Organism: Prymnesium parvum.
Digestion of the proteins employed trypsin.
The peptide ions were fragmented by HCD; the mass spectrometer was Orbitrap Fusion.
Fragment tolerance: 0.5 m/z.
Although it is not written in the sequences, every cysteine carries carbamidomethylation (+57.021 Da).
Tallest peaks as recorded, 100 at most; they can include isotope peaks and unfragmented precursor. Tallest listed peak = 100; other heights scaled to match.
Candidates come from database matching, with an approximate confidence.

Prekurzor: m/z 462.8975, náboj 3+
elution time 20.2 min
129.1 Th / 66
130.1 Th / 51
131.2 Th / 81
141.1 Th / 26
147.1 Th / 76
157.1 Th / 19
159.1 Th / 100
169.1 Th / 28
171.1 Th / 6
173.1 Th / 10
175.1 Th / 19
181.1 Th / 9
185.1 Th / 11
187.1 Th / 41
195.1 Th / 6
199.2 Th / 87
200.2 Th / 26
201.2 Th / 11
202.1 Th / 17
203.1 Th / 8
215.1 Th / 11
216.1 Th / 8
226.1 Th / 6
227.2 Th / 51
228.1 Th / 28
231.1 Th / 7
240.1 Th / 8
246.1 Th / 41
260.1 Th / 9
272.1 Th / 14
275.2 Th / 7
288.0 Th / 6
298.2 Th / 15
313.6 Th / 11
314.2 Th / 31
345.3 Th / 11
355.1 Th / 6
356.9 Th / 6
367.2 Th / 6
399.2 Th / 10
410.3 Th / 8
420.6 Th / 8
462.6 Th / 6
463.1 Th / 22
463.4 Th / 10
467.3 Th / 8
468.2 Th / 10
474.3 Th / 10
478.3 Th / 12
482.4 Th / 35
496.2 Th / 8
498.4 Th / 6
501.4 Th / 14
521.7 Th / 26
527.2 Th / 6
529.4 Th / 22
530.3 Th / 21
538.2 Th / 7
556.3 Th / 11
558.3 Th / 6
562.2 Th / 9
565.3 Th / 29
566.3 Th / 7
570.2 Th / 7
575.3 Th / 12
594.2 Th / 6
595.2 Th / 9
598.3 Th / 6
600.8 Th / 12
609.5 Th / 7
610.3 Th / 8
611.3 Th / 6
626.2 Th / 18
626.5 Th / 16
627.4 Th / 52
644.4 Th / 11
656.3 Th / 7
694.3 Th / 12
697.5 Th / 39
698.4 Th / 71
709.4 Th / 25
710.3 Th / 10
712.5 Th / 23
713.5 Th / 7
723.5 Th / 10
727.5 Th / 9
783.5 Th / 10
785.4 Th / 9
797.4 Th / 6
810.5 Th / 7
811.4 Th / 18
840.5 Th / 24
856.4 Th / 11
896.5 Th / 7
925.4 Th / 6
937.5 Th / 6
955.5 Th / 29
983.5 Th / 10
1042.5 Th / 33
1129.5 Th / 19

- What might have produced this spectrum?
  VSASSDGAHTEVVK
Match probability: 99%
Lower-ranked matches: none

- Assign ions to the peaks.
  147.1,y1
246.1,y2
345.3,y3
474.3,y4
575.3,y5
712.5,y6
356.9,y6++
783.5,y7
840.5,y8
955.5,y9
478.3,y9++
1042.5,y10
1129.5,y11
565.3,y11++
600.8,y12++
644.4,y13++
187.1,b2
129.1,y1-H2O
558.3,y5-NH3
937.5,y9-H2O
169.1,b2-H2O
240.1,b3-H2O
159.1,a2
173.1,y3++ or b4++
521.7,b11++ or y10++
713.5,y6 M+1

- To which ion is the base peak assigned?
  m/z 159.1 is identified as a2, representing the first 2 residues (VS), charge 1+, minus CO.

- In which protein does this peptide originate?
  Piwi domain-containing protein (AB1Y20_012159, A0AB34IMP5), residues 258 to 271; number of other genes with the same peptide: 1.

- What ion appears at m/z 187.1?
  m/z: 187.1 | Ion: b2 | Description: the first 2 residues (VS), charge 1+

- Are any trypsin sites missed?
  Zero.